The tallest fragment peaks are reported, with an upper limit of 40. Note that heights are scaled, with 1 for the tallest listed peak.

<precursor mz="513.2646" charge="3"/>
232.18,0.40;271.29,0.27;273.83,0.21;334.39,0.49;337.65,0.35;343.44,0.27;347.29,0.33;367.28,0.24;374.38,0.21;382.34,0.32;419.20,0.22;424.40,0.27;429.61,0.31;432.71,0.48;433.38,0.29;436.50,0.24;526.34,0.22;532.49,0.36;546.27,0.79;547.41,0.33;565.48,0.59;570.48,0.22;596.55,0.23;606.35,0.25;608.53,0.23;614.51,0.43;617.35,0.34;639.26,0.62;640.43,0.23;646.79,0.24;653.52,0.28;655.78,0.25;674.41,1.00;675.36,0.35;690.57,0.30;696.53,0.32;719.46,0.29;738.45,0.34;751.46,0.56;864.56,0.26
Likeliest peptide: SAVEHGAVLGAAQDGR
Posterior probability: 99%
Mods: none | Precursor mass error: +4.9 ppm | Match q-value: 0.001 | Order not fixed by the main ion series: S1-A2, V3-V8, G15-R16
Fragment annotation: 674.41 is y7, 546.27 is y5, 751.46 is b8, 432.71 is b9++, 232.18 is y2, 532.49 is b12++, 675.36 is y7 isotope, 617.35 is y6, 547.41 is y5 isotope, 347.29 is y3, 690.57 is y14++, 864.56 is b9, 367.28 is b8-H2O++, 596.55 is b13++, 273.83 is y5++

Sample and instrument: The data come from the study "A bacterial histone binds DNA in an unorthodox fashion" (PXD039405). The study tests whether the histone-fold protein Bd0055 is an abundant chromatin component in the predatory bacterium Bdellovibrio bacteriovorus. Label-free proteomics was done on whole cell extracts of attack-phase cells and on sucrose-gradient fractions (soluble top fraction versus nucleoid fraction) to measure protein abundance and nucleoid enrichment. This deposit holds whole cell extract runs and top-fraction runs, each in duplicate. The sample: organism: Bdellovibrio bacteriovorus; material: cells; extract: sucrose gradient top fraction (soluble cytosolic proteins); method: LTQ Orbitrap Velos, CID, 120 min stepped gradient. Proteolysis: trypsin. Fragmentation: CID. Low-resolution MS/MS; allow 0.5 m/z on fragment masses.